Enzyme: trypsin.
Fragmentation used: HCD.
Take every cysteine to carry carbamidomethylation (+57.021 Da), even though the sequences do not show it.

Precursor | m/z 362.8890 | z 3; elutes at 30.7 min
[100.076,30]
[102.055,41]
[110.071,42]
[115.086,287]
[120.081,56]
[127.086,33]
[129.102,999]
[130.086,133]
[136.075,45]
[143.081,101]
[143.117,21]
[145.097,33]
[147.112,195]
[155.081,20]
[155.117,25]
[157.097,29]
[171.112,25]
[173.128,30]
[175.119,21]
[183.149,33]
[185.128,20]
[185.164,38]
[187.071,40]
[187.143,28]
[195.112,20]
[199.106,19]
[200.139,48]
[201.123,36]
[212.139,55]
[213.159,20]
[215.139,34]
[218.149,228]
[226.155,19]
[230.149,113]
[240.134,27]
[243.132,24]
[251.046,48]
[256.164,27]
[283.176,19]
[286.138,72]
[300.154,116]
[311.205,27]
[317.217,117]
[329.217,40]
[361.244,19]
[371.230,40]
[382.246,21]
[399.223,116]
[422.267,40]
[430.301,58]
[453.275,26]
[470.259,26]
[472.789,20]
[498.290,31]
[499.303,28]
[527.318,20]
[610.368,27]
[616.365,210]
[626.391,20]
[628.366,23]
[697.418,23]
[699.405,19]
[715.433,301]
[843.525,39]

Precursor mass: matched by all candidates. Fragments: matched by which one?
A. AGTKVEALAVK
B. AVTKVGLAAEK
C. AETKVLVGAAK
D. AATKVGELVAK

Answer: D, AATKVGELVAK. Matching b and y ions: 3 for A, 2 for B, 5 for C and 10 for D.

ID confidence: confident, 99%
Ion assignments: {"102.055": "E immonium", "115.086": "a2", "129.102": "y1-18", "130.086": "y1-17", "143.081": "b2", "143.117": "internal-VA-28", "147.112": "y1", "157.097": "internal-VG", "171.112": "internal-VA", "185.164": "internal-LV-28", "187.071": "internal-GE", "200.139": "y2-18", "201.123": "y2-17", "212.139": "internal-TK-18", "213.159": "internal-LV", "215.139": "internal-EL-28", "218.149": "y2", "230.149": "internal-TK", "243.132": "internal-EL", "286.138": "internal-VGE", "300.154": "internal-GEL", "311.205": "internal-TKV-18", "317.217": "y3", "329.217": "internal-TKV", "399.223": "internal-VGEL", "422.267": "y8^2", "430.301": "y4", "472.789": "y9^2", "499.303": "y10-18^2", "616.365": "y6", "697.418": "y7-18", "715.433": "y7", "843.525": "y8"}